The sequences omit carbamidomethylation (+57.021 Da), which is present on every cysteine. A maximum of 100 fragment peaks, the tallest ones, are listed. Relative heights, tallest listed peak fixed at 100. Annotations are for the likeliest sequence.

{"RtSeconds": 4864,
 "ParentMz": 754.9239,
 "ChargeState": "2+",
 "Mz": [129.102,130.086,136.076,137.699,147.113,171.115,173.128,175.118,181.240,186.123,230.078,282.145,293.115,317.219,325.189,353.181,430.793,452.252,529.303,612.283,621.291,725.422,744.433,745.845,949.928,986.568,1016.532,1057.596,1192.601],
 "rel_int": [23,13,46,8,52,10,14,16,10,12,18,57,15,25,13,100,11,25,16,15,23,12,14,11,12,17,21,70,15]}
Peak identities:
| m/z | ion |
|---|---|
| 129.102 | y1-H2O |
| 130.086 | y1-NH3 |
| 147.113 | y1 |
| 171.115 | internal-AV |
| 230.078 | internal-ND |
| 282.145 | b3 |
| 317.219 | y3 |
| 325.189 | a4 |
| 353.181 | b4 |
| 452.252 | b5 |
| 529.303 | y10(2+) |
| 744.433 | y7 |
| 986.568 | y9 |
| 1057.596 | y10 |
Proposed peptide: [Gln->pyro-Glu]-QAVAVANKVVNDGIK
Estimated confidence: very high
PTMs: cyclisation to pyroglutamate on the N-terminus; Calculated mass: 1507.8358 Da; Precursor error: -1.7 ppm; Bond coverage: 7 of 14; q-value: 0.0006; Neutral mass: 1507.833 Da; Order taken from the database: Q1-V3, N7-K8, V9-D12, G13-I14

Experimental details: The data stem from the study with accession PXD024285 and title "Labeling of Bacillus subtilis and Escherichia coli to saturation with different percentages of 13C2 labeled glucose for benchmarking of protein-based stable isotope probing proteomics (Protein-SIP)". The study covers Escherichia coli and Bacillus subtilis subsp. subtilis 6051-HGW. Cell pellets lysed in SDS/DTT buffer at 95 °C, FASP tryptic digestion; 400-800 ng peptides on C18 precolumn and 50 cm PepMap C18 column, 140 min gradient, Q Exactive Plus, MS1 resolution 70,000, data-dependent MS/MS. Recorded for this sample: strain: K12; material: cells; medium: M9 minimal medium with glucose; treatment: glucose-2-13C labeling; dose: 0% 13C2 glucose (natural abundance). Proteins were proteolysed with trypsin. Acquired on Q Exactive Plus with HCD.